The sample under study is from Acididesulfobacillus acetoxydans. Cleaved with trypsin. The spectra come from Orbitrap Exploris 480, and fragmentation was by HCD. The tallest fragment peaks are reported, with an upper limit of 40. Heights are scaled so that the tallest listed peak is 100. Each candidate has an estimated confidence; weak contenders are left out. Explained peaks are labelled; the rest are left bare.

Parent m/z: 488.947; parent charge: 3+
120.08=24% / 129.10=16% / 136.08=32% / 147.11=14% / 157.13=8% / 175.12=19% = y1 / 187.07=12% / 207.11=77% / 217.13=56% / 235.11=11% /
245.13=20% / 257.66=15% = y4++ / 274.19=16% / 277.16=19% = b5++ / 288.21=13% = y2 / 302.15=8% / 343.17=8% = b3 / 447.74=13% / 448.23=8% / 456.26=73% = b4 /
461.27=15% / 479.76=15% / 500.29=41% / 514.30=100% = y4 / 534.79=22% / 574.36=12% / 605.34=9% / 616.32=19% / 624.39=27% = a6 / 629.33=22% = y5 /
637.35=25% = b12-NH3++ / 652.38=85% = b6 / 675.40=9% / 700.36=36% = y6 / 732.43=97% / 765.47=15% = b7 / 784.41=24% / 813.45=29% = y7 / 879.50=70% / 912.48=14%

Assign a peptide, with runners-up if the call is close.
RGEIPVLADPELR
ID confidence: almost certain, 99%

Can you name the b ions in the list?
b3, b4, b5, b6 and b7.

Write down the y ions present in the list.
y1, y2, y4, y5, y6 and y7.

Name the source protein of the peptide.
Selenium-dependent molybdenum hydroxylase system protein, YqeB (DEACI_0991, A0A8S0W765), residues 336 to 348.

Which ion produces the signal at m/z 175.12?
That peak, m/z 175.12, is y1: the last residue (R), charge 1+.